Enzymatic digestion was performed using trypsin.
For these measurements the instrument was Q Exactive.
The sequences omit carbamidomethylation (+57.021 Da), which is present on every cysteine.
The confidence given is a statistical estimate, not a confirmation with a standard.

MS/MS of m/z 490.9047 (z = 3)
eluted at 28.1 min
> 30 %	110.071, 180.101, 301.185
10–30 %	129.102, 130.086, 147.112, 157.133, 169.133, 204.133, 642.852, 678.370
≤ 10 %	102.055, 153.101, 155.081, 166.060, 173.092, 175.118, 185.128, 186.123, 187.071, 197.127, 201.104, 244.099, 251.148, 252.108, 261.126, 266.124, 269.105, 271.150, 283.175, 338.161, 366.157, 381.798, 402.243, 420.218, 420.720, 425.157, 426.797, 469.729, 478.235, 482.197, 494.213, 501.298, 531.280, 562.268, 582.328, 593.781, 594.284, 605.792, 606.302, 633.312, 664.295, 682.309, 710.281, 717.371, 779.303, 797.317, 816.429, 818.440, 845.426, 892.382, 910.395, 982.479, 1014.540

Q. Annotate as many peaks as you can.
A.
147.112,y1+ +K
204.133,y2+ +G
301.185,y3+ +P
501.298,y5+ +SL
251.148,y5++
717.371,y7+ +TD
845.426,y8+ +Q
982.479,y9+ +H
605.792,y11++ +PM
261.126,b2+ +LM[Oxidation]
129.102,y1-H2O+
130.086,y1-NH3+
186.123,y2-H2O+
283.175,y3-H2O+
197.127,b2-CH4SO+
366.157,internal PMH
482.197,internal HQTD
494.213,internal PMHQ
710.281,internal PMHQTD
110.071,Imm-H

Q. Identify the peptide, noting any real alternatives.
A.
1. LM[Oxidation]PMHQTDSLPGK (secure)

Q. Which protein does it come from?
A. Putative Nitrite oxidoreductase, alpha subunit (NITMOv2_4033, A0A0K2GIJ5), residues 1061 to 1073 (other genes whose proteins hold it: 4).

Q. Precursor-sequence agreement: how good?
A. That is an error of -5.7 ppm, since the calculated m/z is 490.9075.

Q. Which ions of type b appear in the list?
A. b2.